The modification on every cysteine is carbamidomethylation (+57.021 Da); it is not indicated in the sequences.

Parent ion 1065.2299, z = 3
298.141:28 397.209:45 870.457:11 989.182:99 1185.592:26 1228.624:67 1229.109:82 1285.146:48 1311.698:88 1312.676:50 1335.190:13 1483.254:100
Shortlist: {"KVPAEVLSSLNSIDEPGRLVDTMAAHMALK selected as M+1": 0.40, "KVPAEVLSSLN(deam)SIDEPGRLVDTMAAHMALK": 0.15}
The 1 Da shift has two readings: isotope or deamidation.
Precursor neutral mass: 3192.668 Da (M+1 peak)
Annotation (top candidate): 870.457 -> y16++; 1228.624 -> y23++; 1285.146 -> y24++; 1483.254 -> y28++; 989.182 -> y28+++; 298.141 -> int PAE; 397.209 -> int VPAE

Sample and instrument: Sample source (organism): Pseudomonas putida KT2440. The sample: strain: PaW85 (KT2440 isogenic); material: whole cells; genotype: wild type; medium: M9 glucose + casamino acids; time: mid-log phase. The enzyme used for digestion was trypsin. Measurements were performed with LTQ Orbitrap XL as the instrument.